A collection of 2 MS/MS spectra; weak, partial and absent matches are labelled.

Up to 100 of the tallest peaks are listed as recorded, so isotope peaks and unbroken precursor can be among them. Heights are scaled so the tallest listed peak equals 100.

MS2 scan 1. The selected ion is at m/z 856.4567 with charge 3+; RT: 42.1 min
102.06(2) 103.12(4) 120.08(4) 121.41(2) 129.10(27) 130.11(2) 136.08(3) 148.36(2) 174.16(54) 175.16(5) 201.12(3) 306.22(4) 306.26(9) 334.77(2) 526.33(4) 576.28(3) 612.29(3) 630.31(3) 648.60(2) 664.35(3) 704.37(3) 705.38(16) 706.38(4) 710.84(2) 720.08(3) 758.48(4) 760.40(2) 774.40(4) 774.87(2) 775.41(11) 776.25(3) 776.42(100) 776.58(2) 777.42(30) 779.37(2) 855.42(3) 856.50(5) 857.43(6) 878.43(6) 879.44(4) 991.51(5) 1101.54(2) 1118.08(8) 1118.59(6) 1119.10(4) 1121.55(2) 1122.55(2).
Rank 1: LGEHNIN(deam)VLEGNEQFVNSAKIIK
Reliability: 0.75
Runners-up: LGEHN(deam)INVLEGNEQFVNSAKIIK (0.10)
The fragments leave the site open.
What each peak is (best match): 129.10 y1-H2O+ | 878.43 b8+ | 991.51 b9+ | 120.08 imm. F | 879.44 b8+ 13C | 664.35 b6+ | 779.37 b7+ | 130.11 y1-H2O+ 13C | 102.06 imm. E | 710.84 b13++ | 774.87 b14++

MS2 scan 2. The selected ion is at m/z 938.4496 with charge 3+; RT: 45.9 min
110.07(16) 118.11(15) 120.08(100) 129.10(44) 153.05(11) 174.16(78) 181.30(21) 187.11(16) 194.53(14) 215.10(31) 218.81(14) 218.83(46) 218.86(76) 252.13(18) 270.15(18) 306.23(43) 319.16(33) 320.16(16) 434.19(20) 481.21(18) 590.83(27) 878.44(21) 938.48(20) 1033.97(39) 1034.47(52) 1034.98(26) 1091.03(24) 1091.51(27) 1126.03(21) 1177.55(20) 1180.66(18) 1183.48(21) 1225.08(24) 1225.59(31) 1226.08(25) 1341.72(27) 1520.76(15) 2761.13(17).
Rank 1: VDFPTAIGVVLERDDGSTMMEIDGDK with an M+3 precursor
Reliability: 0.90
What each peak is: 120.08 imm. F | 1034.47 y19++ 13C | 129.10 y1-H2O+ | 1033.97 y19++ | 319.16 y3+ | 215.10 b2+ | 1225.59 y23++ 13C | 1034.98 y19++ 13C2 | 1225.08 y23++ | 1183.48 y11+ | 1126.03 y21++ | 434.19 y4+ | 270.15 internal-PTA | 320.16 y3+ 13C | 187.11 a2+

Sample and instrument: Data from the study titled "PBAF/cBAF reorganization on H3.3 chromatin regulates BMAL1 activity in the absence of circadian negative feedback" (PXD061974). Biological source: Mus musculus. The study asks which chromatin remodelers associate with histone variant H3.3 and the clock factor CLOCK-BMAL1 in mouse liver across the circadian cycle and without PER-mediated negative feedback. H3.3 nucleosome complexes were natively purified by HA-tag pull-down from liver nuclei of FLAG-HA-H3.3A mice at CT8 and CT20 and from FLAG-HA-H3.3A Per1/Per2 knockout mice at CT20. Untagged wild-type livers served as the negative control; two biological replicates per condition were each injected in triplicate. Conditions of this sample: material: liver nuclei (MNase-digested chromatin extract); genotype: FLAG-HA-H3.3A heterozygous; treatment: native anti-HA pull-down (bait FLAG-HA-H3.3A nucleosomes); time: CT20; setting: constant darkness after 12 h light-dark entrainment. Enzymatic digestion was performed using trypsin. For these measurements the instrument was Q Exactive HF.